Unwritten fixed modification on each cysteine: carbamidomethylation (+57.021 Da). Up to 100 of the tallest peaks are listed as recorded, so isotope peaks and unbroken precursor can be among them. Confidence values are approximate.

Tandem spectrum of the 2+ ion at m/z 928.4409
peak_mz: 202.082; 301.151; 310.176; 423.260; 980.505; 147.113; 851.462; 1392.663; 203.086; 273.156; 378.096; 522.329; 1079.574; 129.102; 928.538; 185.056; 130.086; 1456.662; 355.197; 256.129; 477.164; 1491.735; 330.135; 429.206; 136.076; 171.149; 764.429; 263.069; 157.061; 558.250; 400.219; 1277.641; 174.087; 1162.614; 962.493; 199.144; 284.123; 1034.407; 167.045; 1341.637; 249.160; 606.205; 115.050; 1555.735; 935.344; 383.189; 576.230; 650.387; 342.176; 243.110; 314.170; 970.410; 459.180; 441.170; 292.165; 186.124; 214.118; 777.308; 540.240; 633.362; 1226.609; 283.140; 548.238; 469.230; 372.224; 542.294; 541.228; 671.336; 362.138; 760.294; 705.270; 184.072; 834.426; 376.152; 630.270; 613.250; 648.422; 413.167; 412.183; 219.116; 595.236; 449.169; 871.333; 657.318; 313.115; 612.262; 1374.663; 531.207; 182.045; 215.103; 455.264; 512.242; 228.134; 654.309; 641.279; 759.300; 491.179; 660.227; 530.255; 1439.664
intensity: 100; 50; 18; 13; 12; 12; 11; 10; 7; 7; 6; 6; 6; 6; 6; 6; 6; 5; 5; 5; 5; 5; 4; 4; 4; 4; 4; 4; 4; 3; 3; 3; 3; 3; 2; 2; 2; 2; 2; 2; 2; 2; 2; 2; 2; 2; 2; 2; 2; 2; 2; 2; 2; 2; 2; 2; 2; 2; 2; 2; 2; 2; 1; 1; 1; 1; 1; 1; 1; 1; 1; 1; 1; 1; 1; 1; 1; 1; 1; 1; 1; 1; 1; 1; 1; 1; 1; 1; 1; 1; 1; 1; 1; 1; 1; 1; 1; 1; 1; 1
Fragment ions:
- b2, 202.082
- b3, 301.151
- y2, 310.176
- y3, 423.260
- y8, 980.505
- y1, 147.113
- y7, 851.462
- y12-64, 1392.663
- b2 M+1, 203.086
- a3, 273.156
- int(DDM[Oxidation]), 378.096
- y4, 522.329
- y9, 1079.574
- y1-18, 129.102
- b2-17, 185.056
- y1-17, 130.086
- y12, 1456.662
- int(VDDM[Oxidation]), 477.164
- y13-64, 1491.735
- int(SNQV), 429.206
- immonium Y, 136.076
- int(VV-28), 171.149
- y6, 764.429
- int(DM[Oxidation]), 263.069
- b4, 400.219
- y11-64, 1277.641
- a2, 174.087
- y10-64, 1162.614
- y8-18, 962.493
- int(VV), 199.144
- b3-17, 284.123
- y11, 1341.637
- y13, 1555.735
- b4-17, 383.189
- y5, 650.387
- int(NQV), 342.176
- int(NQ), 243.110
- int(VVD), 314.170
- int(ESNQ), 459.180
- y2-18, 292.165
- int(NV-28), 186.124
- int(NV), 214.118
- b7, 777.308
- y5-17, 633.362
- y10, 1226.609
- b3-18, 283.140
- a4, 372.224
- int(DM[Oxidation]V), 362.138
- b2-18, 184.072
- int(M[Oxidation]VE), 376.152
- b6, 630.270
- b6-17, 613.250
- b6-18, 612.262
- int(VD), 215.103
- int(NQVL), 455.264
- int(QV), 228.134
- b7-18, 759.300
- int(DM[Oxidation]VE), 491.179
Best hit: SNVVDDM[Oxidation]VESNQVLYK, probability 99%
Theoretical neutral mass: 1854.8669 Da | Error: +0.2 ppm | Matched intensity: 83% | Bond coverage: 14 of 15 | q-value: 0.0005 | Measured neutral mass: 1854.867 Da | Residues whose order the peaks leave open: S1-N2

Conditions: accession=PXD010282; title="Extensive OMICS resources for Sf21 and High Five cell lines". The study's record names Spodoptera frugiperda and Trichoplusia ni. The sample: strain: Sf21; material: cells; extract: tryptic peptides, high pH reversed-phase prefractionated; method: MaxQuant Andromeda peak list, HCD FTMS. The proteins were cleaved with trypsin. Fragment m/z values are singly charged equivalents where a charge could be assigned, and as recorded otherwise.